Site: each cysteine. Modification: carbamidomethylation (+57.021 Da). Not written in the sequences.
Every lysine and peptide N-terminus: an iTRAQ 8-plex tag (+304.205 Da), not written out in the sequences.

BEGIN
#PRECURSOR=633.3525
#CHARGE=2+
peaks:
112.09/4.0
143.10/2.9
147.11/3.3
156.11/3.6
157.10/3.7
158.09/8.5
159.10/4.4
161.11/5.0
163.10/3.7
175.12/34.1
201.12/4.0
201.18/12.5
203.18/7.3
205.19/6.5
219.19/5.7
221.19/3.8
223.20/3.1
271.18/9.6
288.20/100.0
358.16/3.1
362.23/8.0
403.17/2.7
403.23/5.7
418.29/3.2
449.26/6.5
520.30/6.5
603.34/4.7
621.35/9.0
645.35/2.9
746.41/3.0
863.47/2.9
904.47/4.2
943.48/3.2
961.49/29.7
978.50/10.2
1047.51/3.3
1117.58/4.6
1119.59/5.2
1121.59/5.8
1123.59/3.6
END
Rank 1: GSATLEDLR
Confidence: confident, 99%
PTMs: only the fixed ones; Elemental formula: C46[13C]7H92N15[15N]O19; Monoisotopic mass: 1264.6930 Da; Intensity explained: 63%; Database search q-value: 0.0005; Protein match: Uncharacterized protein (PTTT1_LOCUS47475, A0A8J9SHV6); Residues: 65-73; Taxon: Phaeodactylum tricornutum; Precursor neutral mass: 1264.690 Da; Order not shown by the fragments: L5-E6
Interpreted peaks:
175.12	y1
288.20	y2
403.23	y3
645.35	y5
746.41	y6
904.47	y8
362.23	b1
449.26	b2
520.30	b3
621.35	b4
863.47	b6
978.50	b7
158.09	y1-NH3
271.18	y2-NH3
603.34	b4-H2O
358.16	internal LED
112.09	imm(R-NH3)

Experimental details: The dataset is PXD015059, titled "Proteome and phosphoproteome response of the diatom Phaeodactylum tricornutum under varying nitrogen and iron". Species: Phaeodactylum tricornutum. Experimental condition: material: cells. The protease here was trypsin. Tandem mass spectra were obtained on LTQ Orbitrap Velos.